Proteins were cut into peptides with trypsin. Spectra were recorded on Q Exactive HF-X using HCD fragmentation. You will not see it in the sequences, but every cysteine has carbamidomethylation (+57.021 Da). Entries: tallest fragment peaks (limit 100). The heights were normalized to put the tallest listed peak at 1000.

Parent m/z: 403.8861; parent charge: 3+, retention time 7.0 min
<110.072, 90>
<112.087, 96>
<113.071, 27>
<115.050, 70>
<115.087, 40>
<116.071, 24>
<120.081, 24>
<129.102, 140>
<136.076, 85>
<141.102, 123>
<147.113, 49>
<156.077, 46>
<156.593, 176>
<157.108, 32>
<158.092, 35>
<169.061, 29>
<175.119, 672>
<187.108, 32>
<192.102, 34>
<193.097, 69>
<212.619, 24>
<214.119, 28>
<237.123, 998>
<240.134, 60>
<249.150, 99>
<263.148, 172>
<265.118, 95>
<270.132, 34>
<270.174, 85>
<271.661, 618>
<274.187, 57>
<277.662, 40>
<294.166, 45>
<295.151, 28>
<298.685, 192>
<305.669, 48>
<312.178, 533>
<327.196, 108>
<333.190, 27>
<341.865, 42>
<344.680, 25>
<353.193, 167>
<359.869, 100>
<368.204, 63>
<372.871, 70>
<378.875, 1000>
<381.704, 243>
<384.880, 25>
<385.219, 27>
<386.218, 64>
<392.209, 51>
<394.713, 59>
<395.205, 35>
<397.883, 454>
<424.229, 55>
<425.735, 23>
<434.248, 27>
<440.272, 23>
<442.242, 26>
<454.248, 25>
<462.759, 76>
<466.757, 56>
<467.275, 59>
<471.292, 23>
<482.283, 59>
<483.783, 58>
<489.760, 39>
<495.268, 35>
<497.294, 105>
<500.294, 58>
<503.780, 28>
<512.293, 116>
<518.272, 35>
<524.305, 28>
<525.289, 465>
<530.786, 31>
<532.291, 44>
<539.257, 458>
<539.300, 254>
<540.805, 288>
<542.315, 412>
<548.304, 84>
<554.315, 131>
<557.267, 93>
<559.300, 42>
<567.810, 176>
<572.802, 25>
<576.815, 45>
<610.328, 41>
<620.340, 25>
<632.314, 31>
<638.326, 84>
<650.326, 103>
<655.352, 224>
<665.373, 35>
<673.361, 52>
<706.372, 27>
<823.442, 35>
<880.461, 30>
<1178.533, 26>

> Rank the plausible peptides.
EGVRDVK[GG]HR
Confidence: very high
Also possible: none found

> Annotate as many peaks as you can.
| m/z | ion |
|---|---|
| 175.119 | y1 |
| 312.178 | y2 |
| 156.593 | y2++ |
| 554.315 | y3 |
| 277.662 | y3++ |
| 327.196 | y4++ |
| 462.759 | y6++ |
| 512.293 | y7++ |
| 341.865 | y7+++ |
| 540.805 | y8++ |
| 442.242 | b4 |
| 557.267 | b5 |
| 518.272 | b8++ |
| 157.108 | y1-H2O |
| 158.092 | y1-NH3 |
| 294.166 | y2-H2O |
| 295.151 | y2-NH3 |
| 454.248 | y6-NH3++ |
| 503.780 | y7-NH3++ |
| 532.291 | y8-NH3++ |
| 169.061 | b2-H2O |
| 424.229 | b4-H2O |
| 212.619 | b4-H2O++ |
| 539.257 | b5-H2O |
| 270.132 | b5-H2O++ |
| 638.326 | b6-H2O |
| 880.461 | b7-H2O |
| 397.883 | precursor-H2O+++ |
| 110.072 | Imm-H |
| 112.087 | Imm-R-NH3 |